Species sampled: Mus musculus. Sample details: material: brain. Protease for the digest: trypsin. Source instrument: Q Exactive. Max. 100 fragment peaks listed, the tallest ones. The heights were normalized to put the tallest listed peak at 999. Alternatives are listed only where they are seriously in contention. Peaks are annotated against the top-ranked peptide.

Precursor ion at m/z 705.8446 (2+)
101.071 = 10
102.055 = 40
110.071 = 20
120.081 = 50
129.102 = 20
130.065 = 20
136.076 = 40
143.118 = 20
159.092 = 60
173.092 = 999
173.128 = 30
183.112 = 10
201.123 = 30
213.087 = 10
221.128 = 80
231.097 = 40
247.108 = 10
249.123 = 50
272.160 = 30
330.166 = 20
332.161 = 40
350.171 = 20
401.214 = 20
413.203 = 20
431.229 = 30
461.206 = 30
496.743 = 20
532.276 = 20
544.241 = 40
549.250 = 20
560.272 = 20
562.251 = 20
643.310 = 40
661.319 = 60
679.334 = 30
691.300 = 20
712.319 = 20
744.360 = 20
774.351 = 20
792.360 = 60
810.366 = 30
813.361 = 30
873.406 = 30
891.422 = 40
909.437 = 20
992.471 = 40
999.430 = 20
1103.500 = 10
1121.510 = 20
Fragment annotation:
mz,ion
173.09,y2
272.16,y3
249.12,b2
350.17,b3
679.33,b6
810.37,b7
909.44,b8
332.16,b3-H2O
431.23,b4-H2O
532.28,b5-H2O
661.32,b6-H2O
792.36,b7-H2O
891.42,b8-H2O
992.47,b9-H2O
1121.51,b10-H2O
221.13,a2
173.13,int(TV-CO)
183.11,int(TV-H2O)
201.12,int(TV)
213.09,int(TE-H2O)
231.10,int(TE)
330.17,int(VTE)
461.21,int(VTEM)
102.06,E immonium
120.08,F immonium
Peptide call: TFTVTEMVTEVPG
Match confidence: 99%
Modified residues: none | Molecular formula: C62H99N13O22S | Monoisotopic mass: 1409.6748 Da | Precursor mass error: -0.1 ppm | Matched intensity: 76% | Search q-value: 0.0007 | Observed mass: 1409.675 Da | Residues the ladder does not order: T1-F2, V4-E6, T9-E10, P12-G13